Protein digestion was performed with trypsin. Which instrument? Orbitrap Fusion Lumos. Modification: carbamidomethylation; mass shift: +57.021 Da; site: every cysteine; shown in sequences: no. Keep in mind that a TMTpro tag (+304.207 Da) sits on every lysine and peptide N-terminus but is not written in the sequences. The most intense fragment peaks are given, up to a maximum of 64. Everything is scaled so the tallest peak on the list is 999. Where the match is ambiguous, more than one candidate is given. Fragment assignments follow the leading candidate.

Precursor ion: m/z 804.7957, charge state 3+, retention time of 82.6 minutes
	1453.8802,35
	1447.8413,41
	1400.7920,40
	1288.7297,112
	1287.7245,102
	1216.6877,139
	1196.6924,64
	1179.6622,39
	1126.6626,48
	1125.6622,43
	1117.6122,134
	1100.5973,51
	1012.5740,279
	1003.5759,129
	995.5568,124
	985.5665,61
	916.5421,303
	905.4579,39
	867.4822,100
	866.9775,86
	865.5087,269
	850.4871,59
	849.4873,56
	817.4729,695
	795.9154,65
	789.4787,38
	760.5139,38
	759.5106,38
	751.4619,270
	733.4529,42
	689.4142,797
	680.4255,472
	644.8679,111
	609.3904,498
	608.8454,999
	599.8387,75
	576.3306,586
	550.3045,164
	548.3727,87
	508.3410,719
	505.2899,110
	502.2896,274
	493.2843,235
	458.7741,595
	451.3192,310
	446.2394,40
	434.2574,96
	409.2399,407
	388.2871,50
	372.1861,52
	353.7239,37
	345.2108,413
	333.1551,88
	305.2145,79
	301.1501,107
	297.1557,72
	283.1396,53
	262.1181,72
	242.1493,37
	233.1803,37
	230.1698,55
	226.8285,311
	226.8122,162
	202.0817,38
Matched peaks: 451.3192 -> y1 +K; 508.3410 -> y2 +G; 609.3904 -> y3 +T; 680.4255 -> y4 +A; 751.4619 -> y5 +A; 865.5087 -> y6 +N; 1012.5740 -> y7 +F; 1125.6622 -> y8 +I; 1196.6924 -> y9 +A; 434.2574 -> b1 +E; 505.2899 -> b2 +A; 576.3306 -> b3 +A; 689.4142 -> b4 +I; 817.4729 -> b5 +Q; 916.5421 -> b6 +V; 1003.5759 -> b7 +S; 1117.6122 -> b8 +N; 1216.6877 -> b9 +V; 1287.7245 -> b10 +A; 1400.7920 -> b11 +I; 733.4529 -> y5-H2O; 995.5568 -> y7-NH3; 1179.6622 -> y9-NH3; 985.5665 -> b7-H2O; 1100.5973 -> b8-NH3; 789.4787 -> a5; 202.0817 -> SN internal; 242.1493 -> IQ internal; 262.1181 -> FN internal; 283.1396 -> VSN-H2O internal; 301.1501 -> VSN internal; 333.1551 -> FNA internal; 372.1861 -> SNVA internal; 446.2394 -> AIFN internal; 305.2145 -> tag ion; 1126.6626 -> y8 13C; 1288.7297 -> b10 13C
Interpretation: EAAIQVSNVAIFNAATGK
How sure: 99%
Chemical formula: C95[13C]14H180N24[15N]4O32
Precursor error: -0.7 ppm
Backbone bonds with an ion: 17 of 17
Residues the ladder does not order: none